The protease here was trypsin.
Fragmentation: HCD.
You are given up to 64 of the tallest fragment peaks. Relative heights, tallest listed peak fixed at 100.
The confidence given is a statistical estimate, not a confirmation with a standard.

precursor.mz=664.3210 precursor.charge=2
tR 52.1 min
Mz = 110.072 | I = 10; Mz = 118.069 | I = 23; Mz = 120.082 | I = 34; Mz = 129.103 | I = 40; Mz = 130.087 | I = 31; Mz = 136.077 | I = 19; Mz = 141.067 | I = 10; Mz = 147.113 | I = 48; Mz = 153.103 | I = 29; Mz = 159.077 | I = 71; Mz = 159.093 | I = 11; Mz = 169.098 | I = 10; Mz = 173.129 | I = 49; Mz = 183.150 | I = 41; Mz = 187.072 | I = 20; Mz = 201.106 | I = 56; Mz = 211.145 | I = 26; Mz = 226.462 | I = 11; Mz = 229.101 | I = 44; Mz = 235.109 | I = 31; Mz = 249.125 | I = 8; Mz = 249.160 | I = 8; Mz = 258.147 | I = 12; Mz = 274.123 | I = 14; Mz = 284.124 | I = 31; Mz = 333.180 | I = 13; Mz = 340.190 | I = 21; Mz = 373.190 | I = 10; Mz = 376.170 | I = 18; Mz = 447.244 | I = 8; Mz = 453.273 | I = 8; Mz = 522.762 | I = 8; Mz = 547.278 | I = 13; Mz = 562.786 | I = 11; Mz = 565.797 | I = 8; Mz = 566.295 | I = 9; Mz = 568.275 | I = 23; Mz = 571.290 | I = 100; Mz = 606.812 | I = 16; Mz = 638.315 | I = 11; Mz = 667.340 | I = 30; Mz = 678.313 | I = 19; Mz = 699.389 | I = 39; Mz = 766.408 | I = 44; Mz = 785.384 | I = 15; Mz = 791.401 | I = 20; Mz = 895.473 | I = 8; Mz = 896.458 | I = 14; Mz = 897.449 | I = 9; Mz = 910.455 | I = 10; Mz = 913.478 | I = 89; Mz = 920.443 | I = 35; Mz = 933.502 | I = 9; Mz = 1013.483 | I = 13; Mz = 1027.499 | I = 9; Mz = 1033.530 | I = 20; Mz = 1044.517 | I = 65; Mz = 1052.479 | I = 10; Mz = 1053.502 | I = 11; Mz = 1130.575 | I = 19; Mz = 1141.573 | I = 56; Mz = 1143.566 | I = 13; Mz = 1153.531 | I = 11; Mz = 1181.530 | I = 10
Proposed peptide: DAPMFVVGVNEK, carrying a sodium ion in place of a proton (+21.982 Da) at an undetermined site [90%]
Marked peaks:
- y1 +K, 147.113
- y5, 568.275
- y6 +V, 667.340
- y7 +V, 766.408
- y8 +F, 913.478
- y9 +M, 1044.517
- y9++, 522.762
- y10 +P, 1141.573
- y10++, 571.290
- y11++ +A, 606.812
- b2 +DA, 187.072
- b3 +P, 284.124
- b11, 1181.530
- y1-H2O, 129.103
- y1-NH3, 130.087
- y8-H2O, 895.473
- y8-NH3, 896.458
- y9-NH3, 1027.499
- b10-NH3, 1013.483
- a2, 159.077
- a11, 1153.531
- AP internal, 169.098
- PM-CO internal, 201.106
- PM internal, 229.101
- PMF internal, 376.170
- immonium F, 120.082